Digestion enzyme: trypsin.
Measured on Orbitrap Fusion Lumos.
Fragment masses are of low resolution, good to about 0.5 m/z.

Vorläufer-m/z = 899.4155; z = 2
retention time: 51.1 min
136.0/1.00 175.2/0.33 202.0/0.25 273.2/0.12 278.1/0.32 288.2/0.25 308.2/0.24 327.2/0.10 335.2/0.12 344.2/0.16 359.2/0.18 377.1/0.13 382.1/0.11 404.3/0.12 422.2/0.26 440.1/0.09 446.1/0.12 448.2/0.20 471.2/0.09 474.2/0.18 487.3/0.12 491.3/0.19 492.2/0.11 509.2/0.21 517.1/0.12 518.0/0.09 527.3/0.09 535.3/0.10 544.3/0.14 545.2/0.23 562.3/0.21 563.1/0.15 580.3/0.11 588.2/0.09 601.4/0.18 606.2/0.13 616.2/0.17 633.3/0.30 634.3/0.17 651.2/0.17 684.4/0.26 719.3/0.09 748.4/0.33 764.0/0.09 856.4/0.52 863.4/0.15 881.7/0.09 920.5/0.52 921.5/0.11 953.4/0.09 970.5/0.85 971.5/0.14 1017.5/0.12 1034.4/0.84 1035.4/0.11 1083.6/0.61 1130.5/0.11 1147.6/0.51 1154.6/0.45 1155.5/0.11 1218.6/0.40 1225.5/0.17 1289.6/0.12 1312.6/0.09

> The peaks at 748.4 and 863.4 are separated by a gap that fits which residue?
The match is aspartate (D): gap 115.0, residue mass 115.0.

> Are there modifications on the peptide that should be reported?
Yes - oxidation on M12.

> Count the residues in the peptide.
It contains 17 residues.

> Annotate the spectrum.
136.0	immonium Y
175.2	y1
288.2	y2
308.2	b3
359.2	y3
422.2	b4
487.3	y4
491.3	b5-H2O
509.2	b5
562.3	b6-H2O
580.3	b6
601.4	y5
633.3	b7-H2O
651.2	b7
748.4	y6
863.4	y7
920.5	y8
921.5	y8 iso1
1017.5	y9-NH3
1034.4	y9
1035.4	y9 iso1
1130.5	y10-NH3
1147.6	y10
1218.6	y11
1289.6	y12

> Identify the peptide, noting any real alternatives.
SGYNSAALNGDM(ox)NQALR [0.99]

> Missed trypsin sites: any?
Missed sites: 0.